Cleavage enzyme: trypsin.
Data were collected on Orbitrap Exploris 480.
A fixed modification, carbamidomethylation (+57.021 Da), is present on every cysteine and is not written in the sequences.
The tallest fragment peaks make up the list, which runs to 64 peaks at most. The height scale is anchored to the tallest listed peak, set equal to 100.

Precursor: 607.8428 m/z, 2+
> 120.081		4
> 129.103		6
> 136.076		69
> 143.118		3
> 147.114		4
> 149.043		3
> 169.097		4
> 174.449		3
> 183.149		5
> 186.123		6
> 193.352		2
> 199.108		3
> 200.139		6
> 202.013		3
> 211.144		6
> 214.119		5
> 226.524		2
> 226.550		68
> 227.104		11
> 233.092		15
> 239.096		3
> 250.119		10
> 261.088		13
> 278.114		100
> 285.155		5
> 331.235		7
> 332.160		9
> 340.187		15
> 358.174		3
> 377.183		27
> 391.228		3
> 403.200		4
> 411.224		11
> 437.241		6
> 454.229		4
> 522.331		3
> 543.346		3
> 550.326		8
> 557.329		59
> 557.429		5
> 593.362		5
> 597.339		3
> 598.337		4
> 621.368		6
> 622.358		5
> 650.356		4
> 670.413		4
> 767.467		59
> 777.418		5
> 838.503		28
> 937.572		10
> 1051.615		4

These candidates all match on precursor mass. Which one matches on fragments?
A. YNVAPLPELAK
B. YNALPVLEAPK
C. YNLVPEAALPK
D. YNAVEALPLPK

(A)
b and y ions matched: 10 for A, 5 for B, 4 for C and 5 for D.

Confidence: 99%
Annotation:
129.103	y1-H2O
136.076	imm Y
147.114	y1
169.097	internal AP
183.149	internal PL-CO
186.123	internal NV-CO
199.108	internal PE-CO
200.139	y2-H2O
211.144	internal PL
214.119	internal NV
227.104	internal PE
250.119	a2
261.088	b2-NH3
278.114	b2
285.155	internal NVA
331.235	y3
340.187	internal LPE
377.183	b3
411.224	internal PELA
437.241	internal PLPE
550.326	internal PLPEL
557.329	y5
670.413	y6
767.467	y7
838.503	y8
937.572	y9
1051.615	y10